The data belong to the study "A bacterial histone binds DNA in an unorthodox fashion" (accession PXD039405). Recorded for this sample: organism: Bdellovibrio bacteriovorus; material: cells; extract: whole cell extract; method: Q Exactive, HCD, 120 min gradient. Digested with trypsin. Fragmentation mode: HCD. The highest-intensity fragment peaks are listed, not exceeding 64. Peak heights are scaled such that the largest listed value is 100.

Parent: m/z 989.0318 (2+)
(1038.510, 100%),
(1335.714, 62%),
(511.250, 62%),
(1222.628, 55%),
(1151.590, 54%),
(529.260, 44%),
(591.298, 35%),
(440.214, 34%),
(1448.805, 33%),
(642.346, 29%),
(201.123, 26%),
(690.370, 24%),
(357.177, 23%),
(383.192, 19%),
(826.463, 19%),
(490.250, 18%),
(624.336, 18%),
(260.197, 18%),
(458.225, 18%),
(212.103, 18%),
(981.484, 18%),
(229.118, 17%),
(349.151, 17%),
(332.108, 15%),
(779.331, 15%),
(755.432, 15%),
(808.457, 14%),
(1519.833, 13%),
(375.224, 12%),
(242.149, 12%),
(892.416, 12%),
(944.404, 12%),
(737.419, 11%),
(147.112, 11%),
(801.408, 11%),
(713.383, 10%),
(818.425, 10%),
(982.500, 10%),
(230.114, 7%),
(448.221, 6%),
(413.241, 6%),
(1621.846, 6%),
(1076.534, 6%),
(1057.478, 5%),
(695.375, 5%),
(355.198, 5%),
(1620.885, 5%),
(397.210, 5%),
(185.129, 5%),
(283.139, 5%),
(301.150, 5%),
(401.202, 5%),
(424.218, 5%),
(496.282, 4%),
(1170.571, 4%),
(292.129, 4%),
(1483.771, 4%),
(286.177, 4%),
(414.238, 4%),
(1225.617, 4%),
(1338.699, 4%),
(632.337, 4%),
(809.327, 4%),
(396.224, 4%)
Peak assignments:
147.11  y1
185.13  AI internal
201.12  a2
212.10  QT-18 internal
229.12  b2
230.11  QT internal
242.15  LQ internal
260.20  y2
283.14  QTA-18 internal
286.18  TAI internal
292.13  YQ internal
301.15  QTA internal
332.11  TDD internal
349.15  GYQ internal
357.18  b3
375.22  y3
440.21  b4-18
448.22  GYQV internal
458.23  b4
490.25  y4
511.25  b5-18
529.26  b5
591.30  y5
624.34  b6-18
642.35  b6
690.37  y6
737.42  b7-18
755.43  b7
808.46  b8-18
818.43  y7
826.46  b8
981.48  y8
1038.51  y9
1151.59  y10
1222.63  y11
1335.71  y12
1448.81  y13
1519.83  y14
1620.89  y15
Leading candidate: DLQTAILALGYQVTDDIK 99%
Modifications: none
Calculated mass: 1976.0466 Da
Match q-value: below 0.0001
From protein: Porin domain-containing protein (B9G79_13530, A0A1Z3NAP5)
Measured neutral mass: 1976.049 Da
Residues whose order the peaks leave open: D1-L2